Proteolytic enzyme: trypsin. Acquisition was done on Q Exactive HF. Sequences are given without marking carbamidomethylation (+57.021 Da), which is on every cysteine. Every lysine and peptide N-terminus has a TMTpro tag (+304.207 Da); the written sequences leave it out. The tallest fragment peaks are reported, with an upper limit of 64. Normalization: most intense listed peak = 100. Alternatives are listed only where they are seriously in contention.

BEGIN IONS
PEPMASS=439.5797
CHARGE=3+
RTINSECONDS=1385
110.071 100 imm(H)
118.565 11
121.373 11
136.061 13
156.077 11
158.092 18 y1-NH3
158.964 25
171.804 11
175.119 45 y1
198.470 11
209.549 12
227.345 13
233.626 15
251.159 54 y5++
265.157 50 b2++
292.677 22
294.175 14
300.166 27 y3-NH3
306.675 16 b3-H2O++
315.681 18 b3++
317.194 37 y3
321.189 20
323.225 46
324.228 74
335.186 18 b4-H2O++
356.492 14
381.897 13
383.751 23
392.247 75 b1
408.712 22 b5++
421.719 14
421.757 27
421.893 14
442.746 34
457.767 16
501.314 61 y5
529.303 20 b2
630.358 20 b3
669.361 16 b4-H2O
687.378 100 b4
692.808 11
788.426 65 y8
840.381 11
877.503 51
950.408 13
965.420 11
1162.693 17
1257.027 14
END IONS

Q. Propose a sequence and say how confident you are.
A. SHTGEAIAAR (high, 99%)

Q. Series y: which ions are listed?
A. y1, y3, y5 and y8.

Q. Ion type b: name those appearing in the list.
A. b1, b2, b3, b4 and b5.

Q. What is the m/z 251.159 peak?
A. The peak at m/z 251.159 is y5++: the last 5 residues (AIAAR), charge 2+.

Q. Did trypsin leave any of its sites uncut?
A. Zero missed sites.